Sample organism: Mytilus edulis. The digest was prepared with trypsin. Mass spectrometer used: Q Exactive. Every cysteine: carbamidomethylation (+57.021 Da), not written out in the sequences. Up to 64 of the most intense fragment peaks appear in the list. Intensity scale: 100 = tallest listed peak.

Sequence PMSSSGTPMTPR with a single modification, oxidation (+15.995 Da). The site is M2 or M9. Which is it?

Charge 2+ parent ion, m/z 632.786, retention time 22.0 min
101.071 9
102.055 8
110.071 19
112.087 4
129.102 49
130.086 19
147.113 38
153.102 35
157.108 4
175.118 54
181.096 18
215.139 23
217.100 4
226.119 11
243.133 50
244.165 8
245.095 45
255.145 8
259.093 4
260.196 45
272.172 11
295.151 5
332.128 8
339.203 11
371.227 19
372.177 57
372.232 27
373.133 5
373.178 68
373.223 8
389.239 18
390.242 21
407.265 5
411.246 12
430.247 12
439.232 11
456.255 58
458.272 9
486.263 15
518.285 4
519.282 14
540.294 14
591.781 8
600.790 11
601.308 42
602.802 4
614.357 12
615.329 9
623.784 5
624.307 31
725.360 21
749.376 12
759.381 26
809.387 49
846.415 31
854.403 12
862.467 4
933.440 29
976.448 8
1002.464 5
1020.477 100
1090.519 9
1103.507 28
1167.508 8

The modification is on M2: PM[+15.9949]SSSGTPMTPR. Compatible with b_2 at 245.095, y_5 at 601.308 and y_10 at 1020.477: M2. Not compatible: M9.

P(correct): 99%
Labelled peaks: y_10 1020.477; y_1 175.118; b_2 245.095; y_5 601.308; y_8 846.415; y_9 933.440; y_11-64 1103.507; y_7 759.381; b_2-64 181.096; prec-64^2 600.790; y_2 272.172; y_2-17 255.145; y_3 373.223; y_11 1167.508; b_3 332.128; y_10-18 1002.464; prec-18^2 623.784; Imm-R-17 112.087; y_1-18 157.108; a_2 217.100